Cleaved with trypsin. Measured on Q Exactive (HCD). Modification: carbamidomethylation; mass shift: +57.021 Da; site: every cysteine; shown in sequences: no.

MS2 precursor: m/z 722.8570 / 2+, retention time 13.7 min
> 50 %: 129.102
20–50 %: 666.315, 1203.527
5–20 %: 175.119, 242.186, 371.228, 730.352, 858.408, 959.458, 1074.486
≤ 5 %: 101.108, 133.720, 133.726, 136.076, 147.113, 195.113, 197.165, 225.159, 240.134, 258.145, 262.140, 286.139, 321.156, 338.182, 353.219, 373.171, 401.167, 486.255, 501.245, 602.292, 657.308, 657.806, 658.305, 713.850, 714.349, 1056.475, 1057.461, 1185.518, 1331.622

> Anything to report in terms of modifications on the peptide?
Negative.

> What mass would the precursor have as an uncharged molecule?
Take the m/z, subtract 1.00728, multiply what remains by 2, and you get 1443.699 Da.

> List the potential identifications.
{"IKEDTQQTYYR": 0.99}

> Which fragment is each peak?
{"imm K": 101.108, "imm Y": 136.076, "y1": 175.119, "b2-NH3": 225.159, "int. KE-H2O": 240.134, "b2": 242.186, "int. KE": 258.145, "y2-NH3": 321.156, "y2": 338.182, "b3-H2O": 353.219, "b3": 371.228, "int. KED": 373.171, "b4": 486.255, "y3": 501.245, "y4": 602.292, "y10-H2O++": 657.308, "y10-NH3++": 657.806, "y10-NH3++ iso1": 658.305, "y10++": 666.315, "p-H2O++": 713.850, "p-NH3++": 714.349, "y5": 730.352, "y6": 858.408, "y7": 959.458, "y8-H2O": 1056.475, "y8-NH3": 1057.461, "y8": 1074.486, "y9-H2O": 1185.518, "y9": 1203.527, "y10": 1331.622}

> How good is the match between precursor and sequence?
Calculated m/z 722.8570 implies an error of 0.0 ppm.

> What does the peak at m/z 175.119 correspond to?
The peak at m/z 175.119 is the ion y1, which here means the last residue (R), charge 1+.